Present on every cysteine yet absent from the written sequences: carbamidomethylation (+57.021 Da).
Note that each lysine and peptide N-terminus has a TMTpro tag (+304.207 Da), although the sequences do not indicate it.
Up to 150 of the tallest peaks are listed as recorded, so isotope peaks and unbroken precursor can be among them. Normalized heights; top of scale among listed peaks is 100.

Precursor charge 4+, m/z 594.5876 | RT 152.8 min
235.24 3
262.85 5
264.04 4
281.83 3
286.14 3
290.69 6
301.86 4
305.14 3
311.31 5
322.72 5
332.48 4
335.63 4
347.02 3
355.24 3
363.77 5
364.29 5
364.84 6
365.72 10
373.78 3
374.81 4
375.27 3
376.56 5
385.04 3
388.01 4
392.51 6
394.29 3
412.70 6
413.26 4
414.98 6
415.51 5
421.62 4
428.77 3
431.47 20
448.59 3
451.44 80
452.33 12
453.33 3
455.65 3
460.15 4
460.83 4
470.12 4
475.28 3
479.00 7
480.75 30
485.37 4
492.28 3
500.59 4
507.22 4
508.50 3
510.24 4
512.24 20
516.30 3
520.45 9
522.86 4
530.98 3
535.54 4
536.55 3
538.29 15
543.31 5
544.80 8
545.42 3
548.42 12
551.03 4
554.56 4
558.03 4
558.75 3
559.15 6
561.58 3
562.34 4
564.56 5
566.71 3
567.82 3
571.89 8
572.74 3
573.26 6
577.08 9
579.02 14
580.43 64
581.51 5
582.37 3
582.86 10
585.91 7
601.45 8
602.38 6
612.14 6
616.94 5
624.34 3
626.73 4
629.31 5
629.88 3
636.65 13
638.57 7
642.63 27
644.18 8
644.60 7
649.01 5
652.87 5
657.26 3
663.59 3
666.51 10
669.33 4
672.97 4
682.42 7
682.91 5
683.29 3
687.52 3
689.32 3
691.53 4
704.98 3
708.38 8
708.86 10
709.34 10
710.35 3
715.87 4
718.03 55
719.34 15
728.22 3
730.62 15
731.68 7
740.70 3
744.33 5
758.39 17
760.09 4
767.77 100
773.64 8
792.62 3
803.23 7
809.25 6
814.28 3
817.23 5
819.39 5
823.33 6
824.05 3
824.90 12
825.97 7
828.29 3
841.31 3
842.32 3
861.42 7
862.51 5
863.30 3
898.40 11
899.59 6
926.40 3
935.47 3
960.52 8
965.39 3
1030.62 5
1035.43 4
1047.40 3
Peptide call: ALLQMVQQFAVDFEK [almost certain]
Theoretical neutral mass: 2374.3216 Da | Matched intensity: 37% | Cleavages seen: 9 of 14 | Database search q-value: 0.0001 | Measured neutral mass: 2374.321 Da
Fragment matches:
* 767.77 = b11 2+
* 451.44 = y1
* 580.43 = y2
* 718.03 = b10 2+
* 431.47 = b5 2+
* 758.39 = y10 2+ or b11-H2O 2+
* 730.62 = b4
* 452.33 = y1 isotope
* 824.90 = b12 2+
* 898.40 = b13 2+
* 708.86 = y9 2+ or b10-H2O 2+
* 960.52 = b6
* 544.80 = b7 2+
* 731.68 = b4 isotope
* 581.51 = y2 isotope

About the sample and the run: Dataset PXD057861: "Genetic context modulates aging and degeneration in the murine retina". Species of origin: Mus musculus. Sample conditions: material: retina; mixed conditions: nine mouse strains at 4, 12 and 18 months, both sexes, plus pooled carrier channel. Digestion: trypsin. Acquisition: CID on Orbitrap Eclipse. MS2 resolution: low (0.5 m/z tolerance).